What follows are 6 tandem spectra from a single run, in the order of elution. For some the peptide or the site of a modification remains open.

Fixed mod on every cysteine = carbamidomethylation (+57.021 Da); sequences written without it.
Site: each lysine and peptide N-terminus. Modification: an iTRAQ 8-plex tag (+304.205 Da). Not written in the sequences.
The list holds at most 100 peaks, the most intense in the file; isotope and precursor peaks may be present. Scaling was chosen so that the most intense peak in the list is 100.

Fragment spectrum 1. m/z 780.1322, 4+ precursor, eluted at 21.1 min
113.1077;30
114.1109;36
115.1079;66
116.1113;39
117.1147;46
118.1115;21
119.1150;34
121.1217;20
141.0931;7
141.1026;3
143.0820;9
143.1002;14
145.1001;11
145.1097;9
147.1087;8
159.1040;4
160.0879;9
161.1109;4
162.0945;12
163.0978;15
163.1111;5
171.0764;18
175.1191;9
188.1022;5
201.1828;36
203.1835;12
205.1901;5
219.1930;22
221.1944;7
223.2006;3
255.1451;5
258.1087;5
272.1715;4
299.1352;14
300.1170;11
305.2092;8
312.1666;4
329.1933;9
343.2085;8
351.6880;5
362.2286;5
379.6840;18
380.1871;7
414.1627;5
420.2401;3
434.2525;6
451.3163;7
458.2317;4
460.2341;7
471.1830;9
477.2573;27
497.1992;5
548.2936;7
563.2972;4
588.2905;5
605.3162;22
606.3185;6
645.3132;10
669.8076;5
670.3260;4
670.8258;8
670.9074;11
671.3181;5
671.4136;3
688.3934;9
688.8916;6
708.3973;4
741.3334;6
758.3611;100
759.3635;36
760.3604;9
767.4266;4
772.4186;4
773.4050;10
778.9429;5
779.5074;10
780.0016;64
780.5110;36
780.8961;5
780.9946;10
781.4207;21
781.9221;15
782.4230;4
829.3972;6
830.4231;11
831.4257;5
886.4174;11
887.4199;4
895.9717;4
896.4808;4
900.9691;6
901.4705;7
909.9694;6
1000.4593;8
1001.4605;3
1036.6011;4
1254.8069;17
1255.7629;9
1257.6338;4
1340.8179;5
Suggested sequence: GDAGPAGP[Oxidation]KGEP[Oxidation]GSP[Oxidation]GENGAP[Oxidation]GQMGPR
Probability: 0.75
Other possibilities: another sequence or form, 0.25
Interpreted peaks:
  175.1191 y1
  272.1715 y2
  329.1933 y3
  460.2341 y4
  588.2905 y5
  645.3132 y6
  758.3611 y7
  379.6840 y7++
  829.3972 y8
  886.4174 y9
  1000.4593 y10
  362.2286 b1
  477.2573 b2
  548.2936 b3
  605.3162 b4
  773.4050 b6
  830.4231 b7
  688.3934 b9++
  909.9694 b14++
  255.1451 y2-NH3
  312.1666 y3-NH3
  741.3334 y7-NH3
  708.3973 b10-NH3++
  772.4186 b11-H2O++
  900.9691 b14-H2O++
  143.0820 internal GP[Oxidation]-CO
  171.0764 internal GP[Oxidation]
  258.1087 internal P[Oxidation]GS
  299.1352 internal P[Oxidation]GQ
  300.1170 internal GEP[Oxidation]
  414.1627 internal P[Oxidation]GEN
  471.1830 internal P[Oxidation]GENG
  305.2092 tag ion
  113.1077 tag reporter
  114.1109 tag reporter
  115.1079 tag reporter
  116.1113 tag reporter
  117.1147 tag reporter
  118.1115 tag reporter
  119.1150 tag reporter
  121.1217 tag reporter
  380.1871 y7++ isotope
  606.3185 b4 isotope
  688.8916 b9++ isotope
  759.3635 y7 isotope
  760.3604 y7 2nd isotope
  831.4257 b7 isotope
  887.4199 y9 isotope
  901.4705 b14-H2O++ isotope
  1001.4605 y10 isotope

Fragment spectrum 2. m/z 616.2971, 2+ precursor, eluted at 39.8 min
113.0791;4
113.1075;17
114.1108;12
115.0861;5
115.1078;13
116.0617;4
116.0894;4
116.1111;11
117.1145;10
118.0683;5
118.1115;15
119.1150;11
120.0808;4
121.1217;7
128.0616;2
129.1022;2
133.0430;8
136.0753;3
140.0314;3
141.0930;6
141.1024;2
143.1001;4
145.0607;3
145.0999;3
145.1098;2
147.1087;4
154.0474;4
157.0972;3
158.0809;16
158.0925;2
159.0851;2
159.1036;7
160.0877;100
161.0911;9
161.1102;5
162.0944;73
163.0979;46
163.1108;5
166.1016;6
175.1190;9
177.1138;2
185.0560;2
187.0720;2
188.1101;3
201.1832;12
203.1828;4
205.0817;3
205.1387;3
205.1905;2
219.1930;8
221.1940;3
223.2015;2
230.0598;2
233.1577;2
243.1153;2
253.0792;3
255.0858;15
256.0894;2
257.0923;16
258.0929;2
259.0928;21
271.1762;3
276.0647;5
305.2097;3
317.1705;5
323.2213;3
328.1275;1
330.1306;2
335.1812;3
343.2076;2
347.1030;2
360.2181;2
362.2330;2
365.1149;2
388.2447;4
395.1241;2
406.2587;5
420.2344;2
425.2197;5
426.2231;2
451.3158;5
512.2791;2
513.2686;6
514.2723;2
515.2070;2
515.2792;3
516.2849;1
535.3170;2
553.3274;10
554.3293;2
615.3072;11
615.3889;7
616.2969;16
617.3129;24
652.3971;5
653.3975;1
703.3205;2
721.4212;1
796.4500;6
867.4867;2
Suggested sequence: TFVSGACDA
Probability: 0.80
Other possibilities: another sequence or form, 0.20
Interpreted peaks:
  205.0817 y2
  365.1149 y3
  406.2587 b1
  553.3274 b2
  652.3971 b3
  796.4500 b5
  867.4867 b6
  187.0720 y2-H2O
  347.1030 y3-H2O
  535.3170 b2-H2O
  721.4212 b4-H2O
  616.2969 prec++
  133.0430 immonium C(cam)
  305.2097 tag ion
  113.1075 tag reporter
  114.1108 tag reporter
  115.1078 tag reporter
  116.1111 tag reporter
  117.1145 tag reporter
  118.1115 tag reporter
  119.1150 tag reporter
  121.1217 tag reporter
  554.3293 b2 isotope
  653.3975 b3 isotope

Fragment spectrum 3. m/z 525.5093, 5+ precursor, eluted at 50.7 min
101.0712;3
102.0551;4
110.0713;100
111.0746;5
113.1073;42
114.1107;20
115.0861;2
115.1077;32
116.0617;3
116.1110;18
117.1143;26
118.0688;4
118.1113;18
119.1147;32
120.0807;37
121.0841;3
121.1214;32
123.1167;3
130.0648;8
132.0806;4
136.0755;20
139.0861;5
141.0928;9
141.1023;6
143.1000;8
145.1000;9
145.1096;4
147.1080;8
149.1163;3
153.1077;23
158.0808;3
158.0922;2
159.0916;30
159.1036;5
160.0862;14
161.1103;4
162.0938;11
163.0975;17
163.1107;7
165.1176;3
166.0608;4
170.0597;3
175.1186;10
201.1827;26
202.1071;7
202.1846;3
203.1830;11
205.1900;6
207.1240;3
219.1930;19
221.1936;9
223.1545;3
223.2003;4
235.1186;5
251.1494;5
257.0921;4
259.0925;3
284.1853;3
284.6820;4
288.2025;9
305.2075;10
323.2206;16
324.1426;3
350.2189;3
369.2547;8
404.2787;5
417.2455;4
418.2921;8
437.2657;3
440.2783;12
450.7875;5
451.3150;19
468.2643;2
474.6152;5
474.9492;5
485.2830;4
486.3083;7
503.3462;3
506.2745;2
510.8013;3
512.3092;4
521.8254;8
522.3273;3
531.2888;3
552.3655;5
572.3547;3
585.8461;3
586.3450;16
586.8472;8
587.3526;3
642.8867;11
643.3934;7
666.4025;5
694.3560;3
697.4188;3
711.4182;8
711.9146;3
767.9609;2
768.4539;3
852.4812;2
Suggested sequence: KYAAELHLVHWNTK at M+1
Probability: 0.99
Interpreted peaks:
  451.3150 y1
  552.3655 y2
  666.4025 y3
  852.4812 y4
  369.2547 b1++
  450.7875 b2++
  486.3083 b3++
  521.8254 b4++
  586.3450 b5++
  642.8867 b6++
  711.4182 b7++
  474.6152 b7+++
  767.9609 b8++
  512.3092 b8+++
  350.2189 internal HLV
  102.0551 immonium E
  110.0713 immonium H
  136.0755 immonium Y
  159.0916 immonium W
  113.1073 tag reporter
  114.1107 tag reporter
  115.1077 tag reporter
  116.1110 tag reporter
  117.1143 tag reporter
  118.1113 tag reporter
  119.1147 tag reporter
  121.1214 tag reporter
  111.0746 immonium H isotope
  474.9492 b7+++ isotope
  522.3273 b4++ isotope
  586.8472 b5++ isotope
  587.3526 b5++ 2nd isotope
  643.3934 b6++ isotope
  711.9146 b7++ isotope

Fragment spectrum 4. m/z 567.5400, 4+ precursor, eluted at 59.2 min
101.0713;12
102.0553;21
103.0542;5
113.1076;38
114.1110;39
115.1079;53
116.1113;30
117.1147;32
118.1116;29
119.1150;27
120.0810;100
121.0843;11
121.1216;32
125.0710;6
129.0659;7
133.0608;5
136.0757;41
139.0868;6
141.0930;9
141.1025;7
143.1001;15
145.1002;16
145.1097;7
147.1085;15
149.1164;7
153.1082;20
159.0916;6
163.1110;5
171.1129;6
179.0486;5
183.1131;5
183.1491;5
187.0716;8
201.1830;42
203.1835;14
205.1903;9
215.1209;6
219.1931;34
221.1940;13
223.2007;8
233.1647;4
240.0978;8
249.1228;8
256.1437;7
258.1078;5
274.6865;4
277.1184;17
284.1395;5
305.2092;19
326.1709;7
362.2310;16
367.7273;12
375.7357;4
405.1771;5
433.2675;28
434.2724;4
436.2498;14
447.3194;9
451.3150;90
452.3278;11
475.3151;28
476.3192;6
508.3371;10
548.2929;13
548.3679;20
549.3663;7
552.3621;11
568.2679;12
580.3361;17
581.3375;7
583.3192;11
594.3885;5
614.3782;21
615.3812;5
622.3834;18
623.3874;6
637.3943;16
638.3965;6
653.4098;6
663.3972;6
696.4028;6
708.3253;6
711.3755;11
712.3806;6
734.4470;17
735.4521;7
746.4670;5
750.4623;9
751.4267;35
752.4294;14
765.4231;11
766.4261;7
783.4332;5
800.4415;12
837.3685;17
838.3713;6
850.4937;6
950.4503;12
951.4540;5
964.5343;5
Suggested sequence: QN[Deamidated]CELFEQLGEYK
Probability: 0.95
Interpreted peaks:
  451.3150 y1
  614.3782 y2
  800.4415 y4
  433.2675 b1
  548.2929 b2
  708.3253 b3
  837.3685 b4
  950.4503 b5
  405.1771 internal FEQ
  101.0713 immonium Q
  102.0553 immonium E
  136.0757 immonium Y
  305.2092 tag ion
  113.1076 tag reporter
  114.1110 tag reporter
  115.1079 tag reporter
  116.1113 tag reporter
  117.1147 tag reporter
  118.1116 tag reporter
  119.1150 tag reporter
  121.1216 tag reporter
  434.2724 b1 isotope
  615.3812 y2 isotope
  838.3713 b4 isotope
  951.4540 b5 isotope

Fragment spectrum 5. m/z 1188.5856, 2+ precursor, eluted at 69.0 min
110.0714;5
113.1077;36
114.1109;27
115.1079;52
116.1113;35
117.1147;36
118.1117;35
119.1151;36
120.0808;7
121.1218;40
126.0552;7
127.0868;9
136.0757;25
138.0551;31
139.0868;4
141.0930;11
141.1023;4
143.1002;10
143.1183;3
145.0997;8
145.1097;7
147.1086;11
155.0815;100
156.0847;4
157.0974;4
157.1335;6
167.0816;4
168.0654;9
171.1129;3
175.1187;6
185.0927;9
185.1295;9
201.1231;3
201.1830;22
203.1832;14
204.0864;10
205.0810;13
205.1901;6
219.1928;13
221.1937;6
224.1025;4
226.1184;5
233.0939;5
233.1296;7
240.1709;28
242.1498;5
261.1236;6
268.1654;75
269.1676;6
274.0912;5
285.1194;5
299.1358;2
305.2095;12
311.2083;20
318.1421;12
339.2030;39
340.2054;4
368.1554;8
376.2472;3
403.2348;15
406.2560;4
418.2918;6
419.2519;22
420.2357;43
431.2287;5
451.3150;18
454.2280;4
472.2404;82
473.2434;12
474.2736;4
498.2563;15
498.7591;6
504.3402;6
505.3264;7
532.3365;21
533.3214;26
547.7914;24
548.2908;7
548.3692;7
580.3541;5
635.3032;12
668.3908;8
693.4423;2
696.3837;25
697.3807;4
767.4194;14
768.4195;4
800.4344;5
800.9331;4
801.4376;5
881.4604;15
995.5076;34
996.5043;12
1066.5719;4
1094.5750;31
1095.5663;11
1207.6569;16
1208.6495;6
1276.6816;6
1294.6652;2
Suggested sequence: DLYANNVLSGGTTMYPGIAD
Probability: 0.99
Interpreted peaks:
  205.0810 y2
  472.2404 y5
  635.3032 y6
  420.2357 b1
  533.3214 b2
  696.3837 b3
  767.4194 b4
  881.4604 b5
  995.5076 b6
  1094.5750 b7
  1207.6569 b8
  454.2280 y5-H2O
  1276.6816 b9-H2O
  505.3264 a2
  668.3908 a3
  1066.5719 a7
  242.1498 internal GIA
  268.1654 internal PGI
  318.1421 internal YPG
  339.2030 internal PGIA
  431.2287 internal YPGI
  136.0757 immonium Y
  305.2095 tag ion
  113.1077 tag reporter
  114.1109 tag reporter
  115.1079 tag reporter
  116.1113 tag reporter
  117.1147 tag reporter
  118.1117 tag reporter
  119.1151 tag reporter
  121.1218 tag reporter
  269.1676 internal PGI isotope
  340.2054 internal PGIA isotope
  473.2434 y5 isotope
  697.3807 b3 isotope
  768.4195 b4 isotope
  996.5043 b6 isotope

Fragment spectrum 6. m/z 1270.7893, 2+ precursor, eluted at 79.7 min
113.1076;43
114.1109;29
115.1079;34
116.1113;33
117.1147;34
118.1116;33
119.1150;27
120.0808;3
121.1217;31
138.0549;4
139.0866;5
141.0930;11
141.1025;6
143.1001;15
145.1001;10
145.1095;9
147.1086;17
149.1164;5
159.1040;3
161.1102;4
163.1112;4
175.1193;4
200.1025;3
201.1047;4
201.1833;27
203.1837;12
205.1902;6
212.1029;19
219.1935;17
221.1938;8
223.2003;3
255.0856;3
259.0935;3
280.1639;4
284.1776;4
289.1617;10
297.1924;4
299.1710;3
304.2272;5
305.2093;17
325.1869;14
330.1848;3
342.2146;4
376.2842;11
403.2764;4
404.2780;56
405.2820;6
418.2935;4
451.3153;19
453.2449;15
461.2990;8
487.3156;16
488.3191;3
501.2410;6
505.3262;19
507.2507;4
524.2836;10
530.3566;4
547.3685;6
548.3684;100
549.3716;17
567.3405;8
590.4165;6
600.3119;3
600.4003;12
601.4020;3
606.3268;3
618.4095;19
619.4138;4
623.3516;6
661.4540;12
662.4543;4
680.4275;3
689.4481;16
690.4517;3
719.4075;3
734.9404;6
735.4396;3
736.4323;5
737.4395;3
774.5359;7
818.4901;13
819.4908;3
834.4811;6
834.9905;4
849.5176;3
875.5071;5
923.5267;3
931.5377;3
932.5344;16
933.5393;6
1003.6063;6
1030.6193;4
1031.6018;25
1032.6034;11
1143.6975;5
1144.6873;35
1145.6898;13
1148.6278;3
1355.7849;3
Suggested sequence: VTIAQ[Deamidated]GGVLPNIQAVLLPK
Probability: 0.99
Interpreted peaks:
  451.3153 y1
  548.3684 y2
  661.4540 y3
  774.5359 y4
  404.2780 b1
  505.3262 b2
  618.4095 b3
  689.4481 b4
  818.4901 b5
  875.5071 b6
  932.5344 b7
  1031.6018 b8
  1144.6873 b9
  1355.7849 b11
  530.3566 y2-H2O
  487.3156 b2-H2O
  600.4003 b3-H2O
  376.2842 a1
  590.4165 a3
  1003.6063 a8
  200.1025 internal QA
  212.1029 internal PN
  299.1710 internal QAV
  325.1869 internal LPN
  453.2449 internal PNIQ
  524.2836 internal PNIQA
  623.3516 internal PNIQAV
  305.2093 tag ion
  113.1076 tag reporter
  114.1109 tag reporter
  115.1079 tag reporter
  116.1113 tag reporter
  117.1147 tag reporter
  118.1116 tag reporter
  119.1150 tag reporter
  121.1217 tag reporter
  405.2820 b1 isotope
  488.3191 b2-H2O isotope
  549.3716 y2 isotope
  601.4020 b3-H2O isotope
  619.4138 b3 isotope
  662.4543 y3 isotope
  690.4517 b4 isotope
  819.4908 b5 isotope
  933.5393 b7 isotope
  1032.6034 b8 isotope
  1145.6898 b9 isotope

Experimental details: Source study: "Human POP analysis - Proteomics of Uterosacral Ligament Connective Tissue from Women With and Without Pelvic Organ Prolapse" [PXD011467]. The sample derives from Homo sapiens. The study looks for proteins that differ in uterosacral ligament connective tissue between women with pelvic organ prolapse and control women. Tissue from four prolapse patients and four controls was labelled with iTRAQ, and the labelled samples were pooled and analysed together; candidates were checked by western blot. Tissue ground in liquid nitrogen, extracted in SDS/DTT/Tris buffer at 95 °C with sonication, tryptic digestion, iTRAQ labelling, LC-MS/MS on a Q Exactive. Conditions of this sample: material: uterosacral ligament connective tissue. Cleavage enzyme: trypsin. MS instrument: Q Exactive.